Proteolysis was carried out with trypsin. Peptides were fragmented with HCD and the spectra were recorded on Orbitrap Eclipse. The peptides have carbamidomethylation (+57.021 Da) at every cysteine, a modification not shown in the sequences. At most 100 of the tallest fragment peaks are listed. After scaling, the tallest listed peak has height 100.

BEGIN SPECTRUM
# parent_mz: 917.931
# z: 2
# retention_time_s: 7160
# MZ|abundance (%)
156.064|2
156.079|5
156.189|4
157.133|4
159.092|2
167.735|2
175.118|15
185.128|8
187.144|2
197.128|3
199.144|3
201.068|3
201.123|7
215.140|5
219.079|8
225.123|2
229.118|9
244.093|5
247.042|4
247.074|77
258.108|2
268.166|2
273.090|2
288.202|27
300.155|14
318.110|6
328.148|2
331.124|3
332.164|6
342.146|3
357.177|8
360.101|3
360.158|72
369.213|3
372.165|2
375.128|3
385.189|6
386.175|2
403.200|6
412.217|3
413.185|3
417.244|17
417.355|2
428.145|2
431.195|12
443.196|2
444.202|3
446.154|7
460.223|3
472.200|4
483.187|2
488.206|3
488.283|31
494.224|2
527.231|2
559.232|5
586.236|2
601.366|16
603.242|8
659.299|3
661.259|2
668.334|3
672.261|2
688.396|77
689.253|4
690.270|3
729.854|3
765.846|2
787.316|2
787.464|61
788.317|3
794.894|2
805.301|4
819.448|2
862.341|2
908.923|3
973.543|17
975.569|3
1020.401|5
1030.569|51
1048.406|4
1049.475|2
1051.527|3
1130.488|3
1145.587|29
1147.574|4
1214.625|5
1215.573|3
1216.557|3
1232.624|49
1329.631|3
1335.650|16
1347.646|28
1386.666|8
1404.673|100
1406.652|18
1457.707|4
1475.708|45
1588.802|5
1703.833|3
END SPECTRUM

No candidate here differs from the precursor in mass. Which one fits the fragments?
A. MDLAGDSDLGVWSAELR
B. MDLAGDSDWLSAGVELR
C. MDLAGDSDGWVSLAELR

C
Tally of matched b and y ions: 19 for A, 18 for B and 24 for C.

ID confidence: 99%
Fragment annotation:
157.133,int(LA-CO)
159.092,immonium W
175.118,y1
185.128,int(LA)
201.123,int(SL)
219.079,a2
229.118,int(DL)
244.093,int(AGD)
247.074,b2
288.202,y2
300.155,int(DLA)
331.124,int(AGDS)
332.164,a3
342.146,b3-H2O
357.177,int(DLAG)
360.158,b3
403.200,a4
413.185,b4-H2O
417.244,y3
431.195,b4
488.283,y4
601.366,y5
603.242,b6
672.261,b7-H2O
688.396,y6
690.270,b7
787.464,y7
794.894,y15²⁺
805.301,b8
908.923,p-H2O²⁺
973.543,y8
1020.401,a10
1030.569,y9
1048.406,b10
1145.587,y10
1232.624,y11
1329.631,y12-H2O
1347.646,y12
1386.666,y13-H2O
1404.673,y13
1457.707,y14-H2O
1475.708,y14
1588.802,y15
1703.833,y16